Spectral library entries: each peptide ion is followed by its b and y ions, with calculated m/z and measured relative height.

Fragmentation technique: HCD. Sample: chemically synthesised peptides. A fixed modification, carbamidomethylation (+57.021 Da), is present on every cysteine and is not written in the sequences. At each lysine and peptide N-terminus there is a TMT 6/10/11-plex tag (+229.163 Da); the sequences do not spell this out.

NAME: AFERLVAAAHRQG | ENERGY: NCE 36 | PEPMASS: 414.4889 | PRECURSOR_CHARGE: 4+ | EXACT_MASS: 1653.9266
[204.098,3.0] y2;
[249.133,55.0] y4²⁺;
[284.651,12.0] y5²⁺;
[301.207,20.0] b1;
[320.170,6.0] y6²⁺;
[355.688,6.0] y7²⁺;
[360.199,54.0] y3;
[367.213,62.0] b4²⁺;
[405.222,3.0] y8²⁺;
[423.755,38.0] b5²⁺;
[448.276,16.0] b2;
[452.249,1.0] y12³⁺;
[461.764,2.0] y9²⁺;
[473.290,68.0] b6²⁺;
[484.619,5.0] b11³⁺;
[497.258,72.0] y4;
[508.808,100.0] b7²⁺;
[527.305,1.0] b12³⁺;
[539.815,1.0] y10²⁺;
[544.327,74.0] b8²⁺;
[568.295,33.0] y5;
[577.318,11.0] b3;
[579.845,26.0] b9²⁺;
[604.336,2.0] y11²⁺;
[639.332,15.0] y6;
[648.375,2.0] b10²⁺;
[677.871,8.0] y12²⁺;
[710.369,10.0] y7;
[809.438,2.0] y8;
[945.572,1.0] b6;
[1016.609,3.0] b7;
[1087.646,1.0] b8
END

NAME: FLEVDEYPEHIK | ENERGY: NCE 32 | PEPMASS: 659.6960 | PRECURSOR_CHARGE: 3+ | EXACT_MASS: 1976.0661
[313.713,71.0] y3²⁺;
[376.276,72.0] y1;
[378.234,9.0] y4²⁺;
[426.761,99.0] y5²⁺;
[489.360,64.0] y2;
[490.323,6.0] b2;
[508.292,36.0] y6²⁺;
[572.814,13.0] y7²⁺;
[619.365,28.0] b3;
[626.419,32.0] y3;
[630.327,5.0] y8²⁺;
[679.861,3.0] y9²⁺;
[718.434,19.0] b4;
[744.383,4.0] y10²⁺;
[744.864,18.0] b10²⁺;
[755.461,19.0] y4;
[800.925,3.0] y11²⁺;
[801.406,6.0] b11²⁺;
[833.461,66.0] b5;
[852.514,61.0] y5;
[962.503,100.0] b6;
[1015.577,3.0] y6;
[1125.567,50.0] b7;
[1144.620,2.0] y7;
[1259.647,2.0] y8;
[1351.662,18.0] b9
END

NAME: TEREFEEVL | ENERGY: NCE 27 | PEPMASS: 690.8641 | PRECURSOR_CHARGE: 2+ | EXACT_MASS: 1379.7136
[132.102,5.0] y1;
[231.170,8.0] y2;
[331.218,2.0] b1;
[373.206,6.0] b4²⁺;
[446.740,4.0] b5²⁺;
[460.260,6.0] b2;
[511.261,17.0] b6²⁺;
[575.783,75.0] b7²⁺;
[616.362,2.0] b3;
[625.317,100.0] b8²⁺;
[921.468,3.0] y7;
[1021.515,1.0] b6;
[1150.558,6.0] b7;
[1249.626,2.0] b8
END

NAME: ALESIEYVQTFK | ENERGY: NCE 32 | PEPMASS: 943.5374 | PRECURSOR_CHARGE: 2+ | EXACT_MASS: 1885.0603
[301.207,69.0] b1;
[376.276,66.0] y1;
[414.291,51.0] b2;
[523.344,51.0] y2;
[543.334,80.0] b3;
[624.392,61.0] y3;
[630.366,69.0] b4;
[743.450,49.0] b5;
[752.450,71.0] y4;
[851.519,44.0] y5;
[872.493,100.0] b6;
[1014.582,56.0] y6;
[1035.556,77.0] b7;
[1134.624,65.0] b8;
[1143.625,57.0] y7;
[1256.709,21.0] y8;
[1262.683,33.0] b9;
[1343.741,43.0] y9;
[1363.731,13.0] b10;
[1472.783,30.0] y10;
[1510.799,5.0] b11;
[1585.867,22.0] y11
END

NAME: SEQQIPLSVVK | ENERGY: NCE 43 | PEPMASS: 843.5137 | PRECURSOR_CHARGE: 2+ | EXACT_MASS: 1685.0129
[317.202,41.0] b1;
[376.276,87.0] y1;
[446.245,64.0] b2;
[475.344,41.0] y2;
[574.303,76.0] b3;
[574.413,12.0] y3;
[661.445,17.0] y4;
[702.362,100.0] b4;
[774.529,4.0] y5;
[815.446,28.0] b5;
[871.581,30.0] y6;
[912.499,1.0] b6;
[984.665,3.0] y7;
[1025.583,2.0] b7;
[1112.615,2.0] b8
END

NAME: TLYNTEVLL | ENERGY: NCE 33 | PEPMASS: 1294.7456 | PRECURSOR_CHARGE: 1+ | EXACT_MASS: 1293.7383
[331.218,74.0] b1;
[444.302,100.0] b2;
[607.365,63.0] b3;
[721.408,59.0] b4;
[822.456,30.0] b5;
[951.498,98.0] b6;
[1050.567,45.0] b7;
[1163.651,9.0] b8
END

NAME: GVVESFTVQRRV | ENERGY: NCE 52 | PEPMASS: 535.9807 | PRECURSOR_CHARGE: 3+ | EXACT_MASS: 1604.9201
[274.187,9.0] y2;
[279.677,2.0] y4²⁺;
[287.192,60.0] b1;
[386.260,100.0] b2;
[485.328,37.0] b3;
[561.307,1.0] y9²⁺;
[614.371,22.0] b4;
[701.403,7.0] b5;
[848.472,1.0] b6
END

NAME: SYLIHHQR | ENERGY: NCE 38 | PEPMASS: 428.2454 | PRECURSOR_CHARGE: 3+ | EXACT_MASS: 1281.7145
[175.119,46.0] y1;
[220.622,29.0] y3²⁺;
[289.151,30.0] y4²⁺;
[303.178,34.0] y2;
[317.202,30.0] b1;
[345.693,1.0] y5²⁺;
[440.236,82.0] y3;
[480.266,100.0] b2;
[577.295,41.0] y4;
[593.350,82.0] b3;
[690.379,9.0] y5;
[706.434,18.0] b4;
[803.464,2.0] y6;
[843.493,2.0] b5
END

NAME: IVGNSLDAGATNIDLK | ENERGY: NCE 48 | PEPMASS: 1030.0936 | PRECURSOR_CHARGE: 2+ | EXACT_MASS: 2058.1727
[343.254,100.0] b1;
[376.276,35.0] y1;
[442.323,32.0] b2;
[489.360,42.0] y2;
[499.344,20.0] b3;
[604.387,8.0] y3;
[613.387,25.0] b4;
[700.419,16.0] b5;
[717.471,3.0] y4;
[813.503,4.0] b6;
[831.514,2.0] y5;
[928.530,19.0] b7;
[999.567,2.0] b8;
[1056.589,4.0] b9
END

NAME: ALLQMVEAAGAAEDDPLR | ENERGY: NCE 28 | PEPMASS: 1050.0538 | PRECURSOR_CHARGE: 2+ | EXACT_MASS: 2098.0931
[175.119,6.0] y1;
[301.207,8.0] b1;
[385.256,100.0] y3;
[414.291,22.0] b2;
[500.283,32.0] y4;
[527.375,23.0] b3;
[615.310,8.0] y5;
[655.434,18.0] b4;
[786.474,14.0] b5;
[815.389,4.0] y7;
[885.543,21.0] b6;
[943.448,13.0] y9;
[1085.522,16.0] y11;
[1156.660,12.0] b9;
[1213.681,6.0] b10;
[1214.565,21.0] y12;
[1313.633,14.0] y13;
[1444.674,6.0] y14;
[1572.732,7.0] y15;
[1599.825,11.0] b14;
[1714.852,17.0] b15
END